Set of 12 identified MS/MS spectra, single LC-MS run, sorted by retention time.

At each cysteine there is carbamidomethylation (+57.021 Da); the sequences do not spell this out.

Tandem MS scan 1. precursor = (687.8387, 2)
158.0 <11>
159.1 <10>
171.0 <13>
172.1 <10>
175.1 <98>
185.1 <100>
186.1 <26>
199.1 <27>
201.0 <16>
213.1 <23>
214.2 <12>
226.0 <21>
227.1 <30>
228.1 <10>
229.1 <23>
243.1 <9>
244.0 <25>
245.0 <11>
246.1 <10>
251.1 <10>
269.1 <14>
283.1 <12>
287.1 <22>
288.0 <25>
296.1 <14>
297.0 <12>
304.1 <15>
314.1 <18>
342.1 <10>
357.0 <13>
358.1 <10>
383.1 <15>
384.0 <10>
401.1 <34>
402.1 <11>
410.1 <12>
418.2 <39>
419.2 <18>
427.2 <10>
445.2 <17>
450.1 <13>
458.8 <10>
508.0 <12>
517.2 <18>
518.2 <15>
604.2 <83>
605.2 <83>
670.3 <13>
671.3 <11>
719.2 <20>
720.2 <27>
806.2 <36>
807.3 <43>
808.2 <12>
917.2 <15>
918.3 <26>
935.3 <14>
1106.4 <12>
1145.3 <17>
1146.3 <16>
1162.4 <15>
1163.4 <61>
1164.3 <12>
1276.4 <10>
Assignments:
mz,ion
175.1,y1
304.1,y2
418.2,y3
517.2,y4
604.2,y5
719.2,y6
806.2,y7
1162.4,y11
213.1,b2
158.0,y1-NH3
401.1,y3-NH3
917.2,y8-NH3
1145.3,y11-NH3
185.1,a2
402.1,y3-NH3 M+1
Sequence: VLGGNQSDSVNER, firm

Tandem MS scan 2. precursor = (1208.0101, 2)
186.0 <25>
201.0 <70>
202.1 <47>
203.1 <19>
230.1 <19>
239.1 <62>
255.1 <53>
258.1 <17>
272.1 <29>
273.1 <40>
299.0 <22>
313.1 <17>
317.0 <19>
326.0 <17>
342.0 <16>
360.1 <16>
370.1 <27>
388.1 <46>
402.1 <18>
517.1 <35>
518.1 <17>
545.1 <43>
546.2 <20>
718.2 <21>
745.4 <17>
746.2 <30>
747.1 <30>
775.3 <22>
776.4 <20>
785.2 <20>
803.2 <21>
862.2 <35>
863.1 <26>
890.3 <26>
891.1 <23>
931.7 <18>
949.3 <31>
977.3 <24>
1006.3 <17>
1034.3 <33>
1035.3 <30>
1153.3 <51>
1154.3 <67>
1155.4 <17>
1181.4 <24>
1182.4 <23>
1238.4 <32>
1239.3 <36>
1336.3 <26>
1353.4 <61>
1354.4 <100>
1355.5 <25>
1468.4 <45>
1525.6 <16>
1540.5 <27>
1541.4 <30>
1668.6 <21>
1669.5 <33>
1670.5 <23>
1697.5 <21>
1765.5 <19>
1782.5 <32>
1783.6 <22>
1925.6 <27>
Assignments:
mz,ion
1525.6,y16
1669.5,y18
1783.6,y19
272.1,b2
545.1,b5
746.2,b7
803.2,b8
890.3,b9
977.3,b10
1034.3,b11
1181.4,b12
1238.4,b13
1353.4,b14
1765.5,y19-H2O
255.1,b2-NH3
342.0,b3-NH3
785.2,b8-H2O
1336.3,b14-NH3
388.1,a4
517.1,a5
718.2,a7
775.3,a8
862.2,a9
949.3,a10
1006.3,a11
1540.5,a16
1668.6,a17
546.2,b5 M+1
1670.5,y18 M+1
Sequence: DRSGESNGSSGFGDNTQLDSGGAEA, firm

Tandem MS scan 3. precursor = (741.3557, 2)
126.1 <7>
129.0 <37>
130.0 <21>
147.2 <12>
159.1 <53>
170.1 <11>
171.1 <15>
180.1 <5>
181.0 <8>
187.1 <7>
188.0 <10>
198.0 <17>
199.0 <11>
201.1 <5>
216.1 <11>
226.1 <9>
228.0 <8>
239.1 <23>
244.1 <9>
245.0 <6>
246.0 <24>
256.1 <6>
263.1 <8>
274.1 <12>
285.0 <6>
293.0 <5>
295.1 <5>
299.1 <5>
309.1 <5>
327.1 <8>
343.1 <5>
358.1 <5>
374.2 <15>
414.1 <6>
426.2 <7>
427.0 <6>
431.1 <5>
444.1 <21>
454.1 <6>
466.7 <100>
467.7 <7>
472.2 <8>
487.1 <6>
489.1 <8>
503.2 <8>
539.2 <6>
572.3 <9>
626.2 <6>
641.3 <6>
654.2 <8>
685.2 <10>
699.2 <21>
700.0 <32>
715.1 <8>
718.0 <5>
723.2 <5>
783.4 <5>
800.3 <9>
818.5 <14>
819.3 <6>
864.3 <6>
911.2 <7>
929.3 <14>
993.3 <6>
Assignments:
mz,ion
147.2,y1
246.0,y2
374.2,y3
864.3,y7
216.1,b2
129.0,y1-H2O
228.0,y2-H2O
198.0,b2-H2O
285.0,b3-H2O
472.2,b4-NH3
715.1,b6-H2O
188.0,a2
489.1,b4 or y4
159.1,imm W
Sequence: QSSWEDLM[Oxidation]DKVK, firm

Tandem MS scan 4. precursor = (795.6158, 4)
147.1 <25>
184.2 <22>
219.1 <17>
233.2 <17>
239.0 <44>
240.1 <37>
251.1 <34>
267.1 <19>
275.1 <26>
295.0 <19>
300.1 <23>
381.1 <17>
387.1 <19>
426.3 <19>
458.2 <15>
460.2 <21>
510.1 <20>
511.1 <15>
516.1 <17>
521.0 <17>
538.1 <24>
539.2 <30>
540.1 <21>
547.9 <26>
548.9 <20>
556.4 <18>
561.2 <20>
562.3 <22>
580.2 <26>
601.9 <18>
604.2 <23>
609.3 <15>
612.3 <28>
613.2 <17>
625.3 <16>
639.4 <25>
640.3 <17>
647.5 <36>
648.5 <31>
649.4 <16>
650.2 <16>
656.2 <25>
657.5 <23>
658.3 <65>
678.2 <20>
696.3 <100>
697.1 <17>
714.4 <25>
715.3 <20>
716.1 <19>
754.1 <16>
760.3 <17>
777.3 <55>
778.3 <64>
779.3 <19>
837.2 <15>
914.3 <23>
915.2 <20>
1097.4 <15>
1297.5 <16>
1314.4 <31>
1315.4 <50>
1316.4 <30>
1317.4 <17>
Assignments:
mz,ion
147.1,y1
275.1,y3
460.2,y5
561.2,y6
777.3,y8
914.3,y9
609.3,y12 2+
1314.4,y13
714.4,y14 2+
647.5,y18 3+
656.2,b12 2+
760.3,y8-NH3
1297.5,y13-NH3
239.0,b2-H2O
387.1,b3-NH3
Sequence: QQM[Oxidation]TNLHAGDQAYMFLPSDTHSETGQGAK, good

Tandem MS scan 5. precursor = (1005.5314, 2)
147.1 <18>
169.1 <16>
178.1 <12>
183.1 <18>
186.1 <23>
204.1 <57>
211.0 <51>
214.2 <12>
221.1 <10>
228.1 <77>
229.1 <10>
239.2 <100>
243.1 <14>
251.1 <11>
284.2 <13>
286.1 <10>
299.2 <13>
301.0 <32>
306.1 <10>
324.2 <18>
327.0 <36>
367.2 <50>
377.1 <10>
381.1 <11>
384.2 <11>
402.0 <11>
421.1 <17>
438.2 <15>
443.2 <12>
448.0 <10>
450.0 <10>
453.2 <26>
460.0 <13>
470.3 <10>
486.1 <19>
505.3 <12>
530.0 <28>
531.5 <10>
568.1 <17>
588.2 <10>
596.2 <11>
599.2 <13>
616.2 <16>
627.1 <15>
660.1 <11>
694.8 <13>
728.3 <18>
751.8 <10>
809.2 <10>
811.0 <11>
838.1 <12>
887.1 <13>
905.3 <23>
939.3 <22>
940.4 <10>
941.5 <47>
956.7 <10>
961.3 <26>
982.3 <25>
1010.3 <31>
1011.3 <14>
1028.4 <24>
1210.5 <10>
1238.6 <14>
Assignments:
mz,ion
147.1,y1
204.1,y2
367.2,y3
530.0,y4
982.3,y8
228.1,b2
327.0,b3
627.1,b5
728.3,b6
1028.4,b9
1238.6,b11
186.1,y2-H2O
211.0,b2-NH3
939.3,b8-H2O
299.2,a3
599.2,a5
Sequence: LNVYHTQTAPLIEYYGK, firm

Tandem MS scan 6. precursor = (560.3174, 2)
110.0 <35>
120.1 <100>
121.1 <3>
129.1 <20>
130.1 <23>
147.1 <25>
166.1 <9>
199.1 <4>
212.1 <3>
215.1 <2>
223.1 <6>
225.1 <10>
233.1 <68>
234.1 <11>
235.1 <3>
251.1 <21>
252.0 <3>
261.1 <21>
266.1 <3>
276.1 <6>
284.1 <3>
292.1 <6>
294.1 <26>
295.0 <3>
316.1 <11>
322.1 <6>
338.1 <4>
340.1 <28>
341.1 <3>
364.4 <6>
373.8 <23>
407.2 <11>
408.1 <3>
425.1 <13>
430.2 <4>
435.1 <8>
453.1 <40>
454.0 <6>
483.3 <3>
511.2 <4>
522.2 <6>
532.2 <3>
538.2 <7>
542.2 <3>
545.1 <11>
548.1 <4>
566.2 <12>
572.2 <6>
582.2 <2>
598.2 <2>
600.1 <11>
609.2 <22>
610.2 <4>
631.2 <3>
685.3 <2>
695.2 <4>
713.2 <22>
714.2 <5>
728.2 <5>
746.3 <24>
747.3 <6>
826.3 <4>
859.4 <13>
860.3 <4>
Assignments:
mz,ion
147.1,y1
294.1,y2
407.2,y3
522.2,y4
609.2,y5
746.3,y6
373.8,y6 2+
859.4,y7
430.2,y7 2+
261.1,b2
511.2,b4
598.2,b5
713.2,b6
826.3,b7
129.1,y1-H2O
276.1,y2-H2O
728.2,y6-H2O
695.2,b6-H2O
233.1,a2
110.0,imm H
408.1,y3 M+1
610.2,y5 M+1
714.2,b6 M+1
747.3,y6 M+1
860.3,y7 M+1
Sequence: FIIHSDIFK, firm

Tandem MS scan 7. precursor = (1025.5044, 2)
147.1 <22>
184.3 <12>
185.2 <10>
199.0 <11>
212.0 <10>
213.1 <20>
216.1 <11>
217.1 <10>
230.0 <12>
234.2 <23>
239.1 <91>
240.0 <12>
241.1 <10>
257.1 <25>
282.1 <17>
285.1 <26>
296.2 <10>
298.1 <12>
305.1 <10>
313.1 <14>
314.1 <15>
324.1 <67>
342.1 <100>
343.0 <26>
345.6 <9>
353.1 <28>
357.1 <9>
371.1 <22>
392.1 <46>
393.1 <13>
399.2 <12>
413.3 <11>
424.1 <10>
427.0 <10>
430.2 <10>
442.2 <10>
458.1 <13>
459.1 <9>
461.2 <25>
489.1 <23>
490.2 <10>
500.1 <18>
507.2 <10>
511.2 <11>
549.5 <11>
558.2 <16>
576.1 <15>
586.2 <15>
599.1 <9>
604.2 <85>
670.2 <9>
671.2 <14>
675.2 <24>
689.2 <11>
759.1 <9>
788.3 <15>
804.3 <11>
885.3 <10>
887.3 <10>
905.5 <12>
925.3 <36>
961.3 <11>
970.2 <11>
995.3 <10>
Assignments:
mz,ion
147.1,y1
234.2,y2
305.1,y3
392.1,y4
507.2,y5
604.2,y6
675.2,y7
788.3,y8
342.1,b3
489.1,b4
576.1,b5
689.2,b6
804.3,b7
216.1,y2-H2O
586.2,y6-H2O
324.1,b3-H2O
558.2,b5-H2O
671.2,b6-H2O
887.3,b8-H2O
314.1,a3
461.2,a4
393.1,y4 M+1
490.2,b4 M+1
Sequence: GFHFSLDTTQQLAPDSASK, firm

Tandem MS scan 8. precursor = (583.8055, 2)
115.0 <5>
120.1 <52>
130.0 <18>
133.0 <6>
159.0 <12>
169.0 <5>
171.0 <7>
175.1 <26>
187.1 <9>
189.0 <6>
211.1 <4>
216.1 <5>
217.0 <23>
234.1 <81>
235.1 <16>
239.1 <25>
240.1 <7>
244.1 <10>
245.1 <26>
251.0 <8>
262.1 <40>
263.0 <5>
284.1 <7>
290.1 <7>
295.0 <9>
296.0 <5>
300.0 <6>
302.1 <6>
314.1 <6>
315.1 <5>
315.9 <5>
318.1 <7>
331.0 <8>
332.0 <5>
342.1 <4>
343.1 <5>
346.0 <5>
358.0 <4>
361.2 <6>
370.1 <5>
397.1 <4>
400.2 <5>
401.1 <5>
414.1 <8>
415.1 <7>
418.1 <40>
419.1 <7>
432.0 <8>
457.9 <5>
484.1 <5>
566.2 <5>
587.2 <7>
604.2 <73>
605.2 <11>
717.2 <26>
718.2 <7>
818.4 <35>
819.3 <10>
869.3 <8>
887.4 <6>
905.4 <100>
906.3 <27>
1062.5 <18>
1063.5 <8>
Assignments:
mz,ion
175.1,y1
361.2,y3
418.1,y4
604.2,y5
717.2,y6
818.4,y7
905.4,y8
343.1,y3-H2O
400.2,y4-H2O
587.2,y5-NH3
331.0,b3-H2O
234.1,a2
244.1,b2-H2O or y2-H2O
245.1,b2-NH3 or y2-NH3
262.1,y2 or b2
120.1,imm F
159.0,imm W
419.1,y4 M+1
605.2,y5 M+1
718.2,y6 M+1
819.3,y7 M+1
906.3,y8 M+1
Sequence: NFSTLWGVSR, firm

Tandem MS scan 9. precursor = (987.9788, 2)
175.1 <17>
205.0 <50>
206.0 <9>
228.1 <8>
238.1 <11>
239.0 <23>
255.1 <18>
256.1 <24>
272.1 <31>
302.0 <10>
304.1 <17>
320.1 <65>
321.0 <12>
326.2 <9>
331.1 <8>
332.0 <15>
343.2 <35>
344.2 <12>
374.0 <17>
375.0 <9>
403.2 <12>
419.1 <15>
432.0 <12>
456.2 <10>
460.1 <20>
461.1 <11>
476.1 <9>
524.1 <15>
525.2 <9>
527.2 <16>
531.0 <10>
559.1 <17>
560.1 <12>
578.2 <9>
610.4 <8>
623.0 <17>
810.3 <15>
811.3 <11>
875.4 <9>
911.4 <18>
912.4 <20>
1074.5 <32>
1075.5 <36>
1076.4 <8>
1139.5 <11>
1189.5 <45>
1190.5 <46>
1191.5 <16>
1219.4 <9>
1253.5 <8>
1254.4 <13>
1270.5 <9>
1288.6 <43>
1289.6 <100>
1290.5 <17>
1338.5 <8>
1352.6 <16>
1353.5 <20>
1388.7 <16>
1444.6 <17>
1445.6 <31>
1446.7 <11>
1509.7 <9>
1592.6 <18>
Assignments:
mz,ion
175.1,y1
272.1,y2
343.2,y3
456.2,y4
527.2,y5
1253.5,y11
1352.6,y12
205.0,b2
320.1,b3
524.1,b5
255.1,y2-NH3
326.2,y3-NH3
302.0,b3-H2O
Sequence: M[Oxidation]GDFGVVDYTSLM[Oxidation]ALAPR, firm

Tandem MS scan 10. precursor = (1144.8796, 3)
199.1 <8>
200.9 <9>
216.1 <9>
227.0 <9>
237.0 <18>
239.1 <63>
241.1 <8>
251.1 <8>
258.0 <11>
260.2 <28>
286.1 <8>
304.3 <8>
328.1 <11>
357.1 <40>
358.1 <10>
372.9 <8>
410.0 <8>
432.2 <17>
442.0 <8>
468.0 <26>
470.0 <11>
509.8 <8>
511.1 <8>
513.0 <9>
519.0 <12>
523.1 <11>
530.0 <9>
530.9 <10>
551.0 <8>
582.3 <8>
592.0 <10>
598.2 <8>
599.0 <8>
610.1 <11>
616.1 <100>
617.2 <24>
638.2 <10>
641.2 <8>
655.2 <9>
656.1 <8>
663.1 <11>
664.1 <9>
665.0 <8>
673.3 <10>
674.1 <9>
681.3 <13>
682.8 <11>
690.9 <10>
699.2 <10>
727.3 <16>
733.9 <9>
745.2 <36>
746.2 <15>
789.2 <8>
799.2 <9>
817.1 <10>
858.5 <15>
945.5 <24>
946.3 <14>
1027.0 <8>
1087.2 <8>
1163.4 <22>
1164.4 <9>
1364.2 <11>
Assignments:
mz,ion
260.2,y2
432.2,y4
519.0,y5
616.1,y6
745.2,y7
858.5,y8
945.5,y9
1163.4,y11
1027.0,y19 2+
523.1,b5
610.1,b6
357.1,y3-H2O
598.2,y6-H2O
727.3,y7-H2O
237.0,a2
681.3,a7
582.3,y11 2+ or a6
358.1,y3-H2O M+1
617.2,y6 M+1
746.2,y7 M+1
946.3,y9 M+1
1164.4,y11 M+1
Sequence: TYNSGSVLSNWNGIDLAEGYQSMSIEPSGDLK, good

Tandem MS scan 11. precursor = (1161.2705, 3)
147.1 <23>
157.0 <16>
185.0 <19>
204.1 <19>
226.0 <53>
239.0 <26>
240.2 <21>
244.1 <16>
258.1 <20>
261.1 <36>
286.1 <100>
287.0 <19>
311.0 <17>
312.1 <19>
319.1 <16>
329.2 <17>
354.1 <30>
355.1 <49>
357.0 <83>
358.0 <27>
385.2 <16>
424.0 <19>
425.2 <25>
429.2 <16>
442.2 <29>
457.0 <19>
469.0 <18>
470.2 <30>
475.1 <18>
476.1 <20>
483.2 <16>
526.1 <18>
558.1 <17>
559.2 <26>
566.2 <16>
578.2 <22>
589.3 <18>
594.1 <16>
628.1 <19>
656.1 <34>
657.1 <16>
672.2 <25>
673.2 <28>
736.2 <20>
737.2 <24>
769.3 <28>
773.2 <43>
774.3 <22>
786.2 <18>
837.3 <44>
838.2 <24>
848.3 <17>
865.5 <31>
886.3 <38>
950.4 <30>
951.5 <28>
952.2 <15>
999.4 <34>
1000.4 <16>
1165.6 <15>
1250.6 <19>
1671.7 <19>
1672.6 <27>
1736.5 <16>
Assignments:
mz,ion
147.1,y1
204.1,y2
261.1,y3
475.1,y5
736.2,y7
837.3,y8
950.4,y9
286.1,b3
357.0,b4
470.2,b5
244.1,y3-NH3
1250.6,y12-NH3
258.1,a3
442.2,a5
358.0,b4 M+1
838.2,y8 M+1
Sequence: GDLALPSSLGFFEIEGLPQENGFIITNM[Oxidation]TLGGK, good

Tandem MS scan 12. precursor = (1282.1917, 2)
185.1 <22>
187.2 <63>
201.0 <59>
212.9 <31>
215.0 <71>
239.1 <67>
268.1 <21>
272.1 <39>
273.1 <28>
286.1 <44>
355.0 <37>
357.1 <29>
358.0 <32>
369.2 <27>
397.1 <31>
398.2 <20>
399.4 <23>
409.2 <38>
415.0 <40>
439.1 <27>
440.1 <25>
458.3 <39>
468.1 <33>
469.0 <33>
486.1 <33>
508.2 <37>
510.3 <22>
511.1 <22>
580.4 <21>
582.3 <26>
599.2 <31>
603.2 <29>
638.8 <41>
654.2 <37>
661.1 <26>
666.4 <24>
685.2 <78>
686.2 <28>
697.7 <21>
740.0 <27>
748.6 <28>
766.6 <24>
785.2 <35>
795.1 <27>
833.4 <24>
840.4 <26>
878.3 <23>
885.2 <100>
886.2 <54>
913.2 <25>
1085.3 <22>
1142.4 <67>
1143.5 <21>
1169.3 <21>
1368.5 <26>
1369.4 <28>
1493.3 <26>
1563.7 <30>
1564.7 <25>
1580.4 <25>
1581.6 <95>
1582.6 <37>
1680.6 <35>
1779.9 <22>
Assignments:
mz,ion
397.1,y3
511.1,y4
685.2,y6
885.2,y8
1085.3,y10
1142.4,y11
840.4,y16 2+
215.0,b2
286.1,b3
415.0,b4
486.1,b5
599.2,b6
785.2,b8
1779.9,b18
1563.7,y15-NH3
268.1,b3-H2O
468.1,b5-H2O
187.2,a2
686.2,y6 M+1
886.2,y8 M+1
1143.5,y11 M+1
1564.7,y15-NH3 M+1
Sequence: TIAEAIGEVVPDLLGSLTVSSNSYK, firm

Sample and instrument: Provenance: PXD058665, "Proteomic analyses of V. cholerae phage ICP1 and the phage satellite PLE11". The study's record names Vibrio cholerae O1 biovar El Tor str. N16961 and Vibrio phage ICP1_2006_E. The sample: strain: ICP1_2006_Dha_E deltaCRISPR deltacas2-3; material: purified ICP1 virions; genotype: PLE-negative host; treatment: infection with ICP1_2006_Dha_E deltaCRISPR deltacas2-3 at MOI 2.5. Proteolysis: trypsin. Instrument used: Orbitrap Fusion Lumos. Fragmentation used: HCD. Low-resolution MS/MS; allow 0.5 m/z on fragment masses.